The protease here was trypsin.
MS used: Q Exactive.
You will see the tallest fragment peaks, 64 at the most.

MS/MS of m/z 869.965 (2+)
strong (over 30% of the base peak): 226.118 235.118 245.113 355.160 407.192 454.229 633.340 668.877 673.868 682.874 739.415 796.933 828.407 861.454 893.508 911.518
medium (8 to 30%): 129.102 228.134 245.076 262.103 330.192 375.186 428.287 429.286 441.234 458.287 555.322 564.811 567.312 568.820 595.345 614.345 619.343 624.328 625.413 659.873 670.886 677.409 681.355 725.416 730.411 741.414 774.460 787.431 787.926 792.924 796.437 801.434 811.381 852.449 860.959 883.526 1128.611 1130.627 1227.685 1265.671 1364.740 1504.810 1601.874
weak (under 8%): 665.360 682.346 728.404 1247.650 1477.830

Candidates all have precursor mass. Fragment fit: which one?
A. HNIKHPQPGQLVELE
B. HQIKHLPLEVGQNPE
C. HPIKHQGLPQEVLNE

Choose C, HPIKHQGLPQEVLNE. The b and y ions that match come to 5 for A, 4 for B and 17 for C.

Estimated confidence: 0.99
Peak assignments:
  682.874 b12²⁺
  633.340 b11²⁺
  911.518 b8
  235.118 b2
  739.415 b13²⁺
  828.407 y7
  673.868 b12-H2O²⁺
  893.508 b8-H2O
  861.454 precursor-NH3²⁺
  226.118 internal PQ
  454.229 internal PQEV
  355.160 internal PQE
  796.933 b14²⁺ isotope
  624.328 b11-H2O²⁺
  262.103 y2
  730.411 b13-H2O²⁺
  860.959 precursor-H2O²⁺
  796.437 b14²⁺
  330.192 b3-H2O
  787.926 b14-NH3²⁺
  567.312 internal PQEVL
  1364.740 b12
  568.820 b10²⁺
  1265.671 b11
  741.414 b6
  801.434 y14²⁺
  228.134 internal LN
  811.381 y7-NH3
  681.355 internal PQEVLN
  787.431 b14-H2O²⁺
  458.287 b4-H2O
  245.076 y2-NH3
  375.186 y3
  1504.810 y13
  883.526 a8
  595.345 b5-H2O
  792.924 y14-NH3²⁺
  1601.874 y14
  1477.830 b13